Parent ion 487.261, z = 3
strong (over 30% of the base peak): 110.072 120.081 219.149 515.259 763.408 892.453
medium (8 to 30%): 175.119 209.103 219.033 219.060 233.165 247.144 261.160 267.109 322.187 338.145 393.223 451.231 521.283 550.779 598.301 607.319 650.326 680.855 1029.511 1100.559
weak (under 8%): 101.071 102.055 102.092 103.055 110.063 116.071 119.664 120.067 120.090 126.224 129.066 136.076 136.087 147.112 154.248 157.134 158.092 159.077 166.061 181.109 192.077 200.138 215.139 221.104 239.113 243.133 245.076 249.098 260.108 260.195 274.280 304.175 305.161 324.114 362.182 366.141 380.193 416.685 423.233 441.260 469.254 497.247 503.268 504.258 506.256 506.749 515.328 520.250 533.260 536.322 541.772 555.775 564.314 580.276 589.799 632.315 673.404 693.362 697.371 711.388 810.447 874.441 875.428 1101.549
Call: VFLAHEIEQAFR
Match probability: 99%
Other possibilities: none found
Modified residues: none; Elemental formula: C68H102N18O18; Share of listed intensity explained: 86%; Cleavages seen: 11 of 11; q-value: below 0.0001; Stretches of unproven order: none
Peak annotations: Q immonium 101.071; E immonium 102.055; H immonium 110.072; F immonium 120.081; y1-NH3+ 158.092; y1+ 175.119; int AH-CO 181.109; int AH 209.103; int EI-CO 215.139; a2+ 219.149; int FL-CO 233.165; int HE-CO 239.113; int EI 243.133; b2+ 247.144; int HE-H2O 249.098; int FL 261.160; int HE 267.109; y2-H2O+ 304.175; y2-NH3+ 305.161; y2+ 322.187; int AHE 338.145; int HEI-H2O 362.182; int HEI 380.193; y3+ 393.223; int LAHE 451.231; int FLAH 469.254; y4-NH3+ 504.258; y8-H2O++ 506.256; y8-NH3++ 506.749; y8++ 515.259; y4+ 521.283; y9-H2O++ 541.772; y9++ 550.779; y10++ 607.319; y5-H2O+ 632.315; y5+ 650.326; y11++ 680.855; b6+ 697.371; y6+ 763.408; b7+ 810.447; y7-H2O+ 874.441; y7-NH3+ 875.428; y7+ 892.453; y8+ 1029.511; y9+ 1100.559

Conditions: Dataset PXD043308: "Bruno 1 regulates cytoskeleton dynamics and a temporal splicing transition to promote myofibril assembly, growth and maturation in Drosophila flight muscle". The sample comes from Drosophila melanogaster. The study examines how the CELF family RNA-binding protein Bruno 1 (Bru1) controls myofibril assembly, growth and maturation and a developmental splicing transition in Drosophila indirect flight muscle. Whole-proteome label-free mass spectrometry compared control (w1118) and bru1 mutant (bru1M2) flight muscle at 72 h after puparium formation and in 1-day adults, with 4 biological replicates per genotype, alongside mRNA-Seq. Protease for the digest: trypsin. Note that the data were acquired on Q Exactive HF with HCD fragmentation.